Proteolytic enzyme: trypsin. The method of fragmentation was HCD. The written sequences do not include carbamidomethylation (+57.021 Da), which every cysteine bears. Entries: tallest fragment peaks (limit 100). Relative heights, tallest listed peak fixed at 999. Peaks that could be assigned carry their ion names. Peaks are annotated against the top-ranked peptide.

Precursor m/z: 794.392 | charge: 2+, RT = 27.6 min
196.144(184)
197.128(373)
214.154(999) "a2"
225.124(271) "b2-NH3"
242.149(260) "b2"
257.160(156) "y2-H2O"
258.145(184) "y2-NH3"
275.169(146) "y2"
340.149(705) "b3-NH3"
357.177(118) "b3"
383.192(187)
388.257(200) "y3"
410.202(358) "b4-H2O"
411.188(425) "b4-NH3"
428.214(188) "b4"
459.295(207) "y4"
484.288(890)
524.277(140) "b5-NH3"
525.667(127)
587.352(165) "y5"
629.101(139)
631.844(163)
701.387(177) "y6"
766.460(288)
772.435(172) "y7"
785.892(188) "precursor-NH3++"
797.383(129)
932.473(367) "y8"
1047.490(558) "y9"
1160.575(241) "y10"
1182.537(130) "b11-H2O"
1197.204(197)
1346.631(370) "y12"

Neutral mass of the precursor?
By the relation M = (m/z − 1.00728) × 2, M is 1586.769 Da.

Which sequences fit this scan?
{"QIDAIDCANQALQK": 0.99}

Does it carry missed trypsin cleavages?
Missed sites: 0.

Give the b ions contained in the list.
b2, b3 and b4.

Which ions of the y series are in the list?
y2, y3, y4, y5, y6, y7, y8, y9, y10 and y12.